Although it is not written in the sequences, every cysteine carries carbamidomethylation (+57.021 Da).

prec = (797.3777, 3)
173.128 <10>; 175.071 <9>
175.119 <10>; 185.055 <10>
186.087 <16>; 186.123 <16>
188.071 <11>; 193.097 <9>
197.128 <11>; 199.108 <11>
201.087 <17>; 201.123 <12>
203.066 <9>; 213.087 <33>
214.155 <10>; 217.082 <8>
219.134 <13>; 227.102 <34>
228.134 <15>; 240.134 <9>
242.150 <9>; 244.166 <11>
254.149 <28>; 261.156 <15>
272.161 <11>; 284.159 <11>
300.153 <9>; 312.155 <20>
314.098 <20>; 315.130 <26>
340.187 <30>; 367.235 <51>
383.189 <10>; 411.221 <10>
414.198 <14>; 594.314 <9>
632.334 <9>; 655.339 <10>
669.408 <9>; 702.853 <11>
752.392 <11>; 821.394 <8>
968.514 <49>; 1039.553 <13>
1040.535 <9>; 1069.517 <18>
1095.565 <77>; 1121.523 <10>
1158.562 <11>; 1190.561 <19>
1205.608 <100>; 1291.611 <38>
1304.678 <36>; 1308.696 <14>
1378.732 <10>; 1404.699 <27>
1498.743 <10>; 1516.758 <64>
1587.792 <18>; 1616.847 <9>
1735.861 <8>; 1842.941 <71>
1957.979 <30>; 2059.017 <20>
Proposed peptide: DSETDPELVITGEEKDIQESR
Match probability: 99%
Theoretical neutral mass: 2389.1133 Da
Error: -0.8 ppm
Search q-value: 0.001
Order not fixed by the main ion series: D1-S2, P6-E7, G12-D16, I17-S20
Explained peaks:
ion	m/z
y16	1842.941
y11	1291.611
internal PEL	340.187
y17	1957.979
internal ITG-18	254.149
y12	1404.699
b3-18	314.098
y18	2059.017
y10	1190.561
y13^2	752.392
internal ITG	272.161
y12^2	702.853
b2-18	185.055
y1	175.119
y5	632.334
a2	175.071
y14	1616.847
b2	203.066

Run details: Organism of origin: Mus musculus. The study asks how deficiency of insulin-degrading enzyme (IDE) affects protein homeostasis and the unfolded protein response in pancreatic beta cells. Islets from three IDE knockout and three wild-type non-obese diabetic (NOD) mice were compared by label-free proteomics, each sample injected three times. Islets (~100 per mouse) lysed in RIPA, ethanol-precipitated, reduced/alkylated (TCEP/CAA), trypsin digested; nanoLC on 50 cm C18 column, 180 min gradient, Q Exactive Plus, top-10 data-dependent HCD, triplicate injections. The sample: strain: NOD; material: pancreatic islets. Digestion enzyme: trypsin. Multiply charged fragments may be listed at their singly charged m/z, since the data were charge-deconvoluted.